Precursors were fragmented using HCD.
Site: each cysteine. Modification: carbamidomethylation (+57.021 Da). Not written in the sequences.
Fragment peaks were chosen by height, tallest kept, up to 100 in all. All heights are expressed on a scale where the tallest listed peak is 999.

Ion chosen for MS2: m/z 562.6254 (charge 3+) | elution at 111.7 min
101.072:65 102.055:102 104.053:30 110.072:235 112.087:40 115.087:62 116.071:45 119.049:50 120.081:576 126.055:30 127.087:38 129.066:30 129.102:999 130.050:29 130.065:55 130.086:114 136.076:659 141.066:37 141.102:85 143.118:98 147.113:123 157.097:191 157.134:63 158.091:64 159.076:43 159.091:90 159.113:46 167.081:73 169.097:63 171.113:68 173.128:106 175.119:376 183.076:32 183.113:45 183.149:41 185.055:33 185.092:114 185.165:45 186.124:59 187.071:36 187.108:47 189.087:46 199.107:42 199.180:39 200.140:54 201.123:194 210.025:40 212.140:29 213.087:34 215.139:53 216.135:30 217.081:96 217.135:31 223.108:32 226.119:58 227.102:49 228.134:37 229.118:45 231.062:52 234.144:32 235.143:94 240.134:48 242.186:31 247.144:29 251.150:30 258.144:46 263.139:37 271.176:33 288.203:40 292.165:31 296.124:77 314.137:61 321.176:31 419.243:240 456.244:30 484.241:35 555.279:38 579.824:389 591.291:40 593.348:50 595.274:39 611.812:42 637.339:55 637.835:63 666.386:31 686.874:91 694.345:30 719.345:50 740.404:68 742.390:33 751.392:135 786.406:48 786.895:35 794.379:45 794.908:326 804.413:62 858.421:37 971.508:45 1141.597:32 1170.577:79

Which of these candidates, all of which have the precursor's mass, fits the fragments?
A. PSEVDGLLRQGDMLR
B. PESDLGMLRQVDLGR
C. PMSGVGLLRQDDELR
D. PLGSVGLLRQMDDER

The answer is PSEVDGLLRQGDMLR, option A. Count of matched b and y ions: 12 for A, 5 for B, 3 for C and 2 for D.

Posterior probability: 0.99
Assignments:
175.119,y1+
288.203,y2+
419.243,y3+
591.291,y5+
719.345,y6+
579.824,y10++
637.339,y11++
686.874,y12++
751.392,y13++
794.908,y14++
185.092,b2+
314.137,b3+
158.091,y1-NH3+
271.176,y2-NH3+
858.421,y7-NH3+
971.508,y8-NH3+
742.390,y13-H2O++
167.081,b2-H2O+
296.124,b3-H2O+
157.097,a2+
101.072,immonium Q
102.055,immonium E
104.053,immonium M
112.087,immonium R-NH3
637.835,y11++ 13C